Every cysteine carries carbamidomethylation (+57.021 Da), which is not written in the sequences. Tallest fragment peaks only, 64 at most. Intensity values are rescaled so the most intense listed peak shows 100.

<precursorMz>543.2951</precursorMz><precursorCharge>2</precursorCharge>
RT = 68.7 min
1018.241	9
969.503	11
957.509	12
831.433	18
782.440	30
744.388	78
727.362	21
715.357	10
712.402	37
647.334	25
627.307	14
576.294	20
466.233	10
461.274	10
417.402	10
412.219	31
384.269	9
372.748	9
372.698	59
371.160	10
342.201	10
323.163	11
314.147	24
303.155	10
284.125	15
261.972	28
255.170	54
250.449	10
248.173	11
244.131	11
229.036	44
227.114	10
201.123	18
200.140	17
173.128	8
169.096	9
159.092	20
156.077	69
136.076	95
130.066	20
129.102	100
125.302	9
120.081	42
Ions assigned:
* 461.27 = y4
* 576.29 = y5 +D
* 647.33 = y6 +A
* 744.39 = y7 +P
* 372.70 = y7 2+
* 831.43 = y8 +S
* 255.17 = b2 +[Acetyl]-VL
* 342.20 = b3 +S
* 727.36 = y7-NH3
* 284.13 = internal-PAD
* 412.22 = internal-PADK
* 627.31 = internal-PADKTN
Ranked matches:
1) [Acetyl]-VLSPADKTNV 99%
Chemical formula: C47H80N12O17
Mass error: -0.7 ppm
Backbone bonds with an ion: 5 of 9
Neutral mass: 1084.576 Da
Stretches of unproven order: V1-L2, K7-V10

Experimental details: Organism(s): Homo sapiens. Experimental condition: material: frontal cortex; clinical group: Alzheimer's disease. Digestion was done with Lys-N. Fragmentation by HCD; spectra measured on Orbitrap Eclipse.